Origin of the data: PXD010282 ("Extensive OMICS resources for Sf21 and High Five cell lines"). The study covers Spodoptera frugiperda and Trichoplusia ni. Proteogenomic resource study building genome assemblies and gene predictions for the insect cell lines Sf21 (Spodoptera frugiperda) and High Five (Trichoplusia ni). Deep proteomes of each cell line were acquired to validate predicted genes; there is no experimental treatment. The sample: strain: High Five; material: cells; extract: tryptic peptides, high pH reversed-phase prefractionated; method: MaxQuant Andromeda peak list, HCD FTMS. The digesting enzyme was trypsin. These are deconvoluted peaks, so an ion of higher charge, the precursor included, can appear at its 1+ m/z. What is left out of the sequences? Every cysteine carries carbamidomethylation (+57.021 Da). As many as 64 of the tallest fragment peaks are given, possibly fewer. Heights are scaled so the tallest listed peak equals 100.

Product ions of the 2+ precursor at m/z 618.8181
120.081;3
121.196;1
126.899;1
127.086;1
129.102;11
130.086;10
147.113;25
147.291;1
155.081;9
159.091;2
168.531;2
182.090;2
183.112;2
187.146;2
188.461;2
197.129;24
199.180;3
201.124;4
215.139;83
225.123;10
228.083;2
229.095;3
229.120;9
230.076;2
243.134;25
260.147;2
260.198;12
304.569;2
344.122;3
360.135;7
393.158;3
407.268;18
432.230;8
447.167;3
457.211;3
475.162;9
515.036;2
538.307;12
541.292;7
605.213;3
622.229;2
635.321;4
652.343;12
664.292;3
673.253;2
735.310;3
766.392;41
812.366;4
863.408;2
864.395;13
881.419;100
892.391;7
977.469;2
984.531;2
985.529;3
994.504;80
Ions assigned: 147.11 y1 +K, 260.20 y2 +I, 407.27 y3 +F, 538.31 y4 +M, 652.34 y5 +N, 766.39 y6 +N, 881.42 y7 +D, 994.50 y8 +L, 243.13 b2 +EL, 129.10 y1-H2O, 130.09 y1-NH3, 635.32 y5-NH3, 863.41 y7-H2O, 864.40 y7-NH3, 977.47 y8-NH3, 225.12 b2-H2O, 812.37 b7-H2O, 215.14 a2, 201.12 internal-LD-CO, 229.10 internal-NN, 229.12 internal-LD, 230.08 internal-DN, 344.12 internal-DNN, 360.14 internal-NNM, 393.16 internal-NMF, 475.16 internal-DNNM, 120.08 imm(F)
Sequence: ELLDNNMFIK
Match probability: 99%
Runners-up: none in contention
Mods: none; Elemental formula: C55H89N13O17S; Theoretical neutral mass: 1235.6220 Da; Matched intensity: 83%; Neutral mass: 1235.622 Da